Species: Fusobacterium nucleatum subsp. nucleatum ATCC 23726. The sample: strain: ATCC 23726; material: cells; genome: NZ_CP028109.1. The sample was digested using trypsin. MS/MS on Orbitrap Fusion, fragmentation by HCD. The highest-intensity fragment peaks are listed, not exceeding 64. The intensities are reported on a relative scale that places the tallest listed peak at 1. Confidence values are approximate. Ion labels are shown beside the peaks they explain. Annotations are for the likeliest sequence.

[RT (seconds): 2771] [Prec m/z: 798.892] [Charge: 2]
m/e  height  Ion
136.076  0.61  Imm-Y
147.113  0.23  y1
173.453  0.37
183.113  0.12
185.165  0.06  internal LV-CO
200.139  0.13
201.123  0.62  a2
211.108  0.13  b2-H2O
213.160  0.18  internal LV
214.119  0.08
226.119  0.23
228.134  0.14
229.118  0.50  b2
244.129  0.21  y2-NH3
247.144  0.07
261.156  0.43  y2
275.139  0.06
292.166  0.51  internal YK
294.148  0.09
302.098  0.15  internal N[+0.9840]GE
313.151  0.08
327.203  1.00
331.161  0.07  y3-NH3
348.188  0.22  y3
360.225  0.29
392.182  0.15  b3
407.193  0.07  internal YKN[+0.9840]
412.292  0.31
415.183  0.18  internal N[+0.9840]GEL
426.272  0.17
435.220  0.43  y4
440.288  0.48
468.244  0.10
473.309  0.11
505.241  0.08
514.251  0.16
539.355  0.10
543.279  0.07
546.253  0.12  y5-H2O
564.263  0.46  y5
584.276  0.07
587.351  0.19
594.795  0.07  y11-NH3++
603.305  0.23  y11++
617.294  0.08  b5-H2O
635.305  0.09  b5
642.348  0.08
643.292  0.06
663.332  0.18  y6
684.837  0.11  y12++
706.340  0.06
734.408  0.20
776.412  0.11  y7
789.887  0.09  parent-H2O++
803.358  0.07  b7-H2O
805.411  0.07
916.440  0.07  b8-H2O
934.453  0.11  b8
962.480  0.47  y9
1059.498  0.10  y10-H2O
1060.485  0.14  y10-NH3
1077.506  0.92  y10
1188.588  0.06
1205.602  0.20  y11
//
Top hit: EVYKN[+0.9840]GELVESSNK
Assignment confidence: 0.99
Matched intensity: 63%
Backbone bonds with an ion: 11 of 13
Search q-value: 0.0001
Protein match: MORN repeat protein (HMPREF0397_0588, D5RBK3)
Organism: Fusobacterium nucleatum